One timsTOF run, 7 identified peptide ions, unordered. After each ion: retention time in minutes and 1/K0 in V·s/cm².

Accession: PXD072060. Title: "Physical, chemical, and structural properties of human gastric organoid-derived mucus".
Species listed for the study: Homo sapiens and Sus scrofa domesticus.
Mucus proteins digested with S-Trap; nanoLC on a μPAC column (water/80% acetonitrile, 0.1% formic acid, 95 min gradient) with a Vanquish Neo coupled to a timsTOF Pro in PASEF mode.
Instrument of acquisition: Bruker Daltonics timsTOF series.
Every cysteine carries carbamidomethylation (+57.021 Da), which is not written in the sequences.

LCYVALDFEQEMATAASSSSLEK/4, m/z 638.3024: 62.0 min, 1/K0 0.889
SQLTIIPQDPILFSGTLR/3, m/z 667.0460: 62.8 min, 1/K0 0.887
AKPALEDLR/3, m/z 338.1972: 18.1 min, 1/K0 0.695
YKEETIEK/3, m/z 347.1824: 7.7 min, 1/K0 0.690
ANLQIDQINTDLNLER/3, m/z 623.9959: 45.4 min, 1/K0 0.821
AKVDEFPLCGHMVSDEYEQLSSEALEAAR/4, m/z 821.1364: 61.7 min, 1/K0 0.897
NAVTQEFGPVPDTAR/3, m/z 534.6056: 31.3 min, 1/K0 0.784